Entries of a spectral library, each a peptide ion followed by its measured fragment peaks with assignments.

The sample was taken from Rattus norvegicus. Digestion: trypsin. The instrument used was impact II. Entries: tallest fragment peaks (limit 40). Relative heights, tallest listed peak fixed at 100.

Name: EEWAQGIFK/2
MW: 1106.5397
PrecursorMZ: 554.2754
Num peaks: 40
159.090 31 Imm-W
185.108 5
186.083 5
187.086 12
195.077 10
213.085 8
230.127 8
231.097 26 a2
241.083 17 b2-H2O
257.124 21 int. AQG
259.094 12 b2
269.117 8
276.166 10
294.180 63 y2
298.123 4
299.171 8 int. QGI
342.212 8
370.210 11 int. AQGI
386.175 8
399.167 7
407.261 13 y3
427.160 23 b3-H2O
428.230 5
443.200 17 int. WAQG
445.170 7 b3
464.284 38 y4
498.200 6 b4-H2O
515.206 5
528.292 13
556.286 7
574.333 7
575.316 17 y5-NH3
592.343 44 y5
628.345 5
646.353 9 y6-NH3
663.380 100 y6
683.273 11 b6-H2O
781.285 5
832.433 14 y7-NH3
849.458 27 y7
Probability correct: 99%

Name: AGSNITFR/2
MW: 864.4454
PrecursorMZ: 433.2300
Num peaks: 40
158.094 6 y1-NH3
198.086 10 b3-H2O
201.131 9
221.134 6
267.113 10
270.139 5
285.117 5
297.150 5
303.090 6
303.456 4
305.159 5 y2-NH3
322.183 15 y2
330.142 6 b4
330.187 4
332.176 4
361.194 4
371.189 5
379.215 9
381.190 4
388.707 4 y7-H2O^2
401.720 4
406.209 8 y3-NH3
423.235 100 y3
443.227 8 b5
536.315 25 y4
546.306 10
560.251 5
598.372 4
611.276 6
633.339 5 y5-NH3
650.359 31 y5
652.367 7
719.383 6 y6-H2O
720.363 7 y6-NH3
737.393 38 y6
761.362 4
771.391 4
776.410 5 y7-H2O
794.417 34 y7
805.370 6
Probability correct: 99%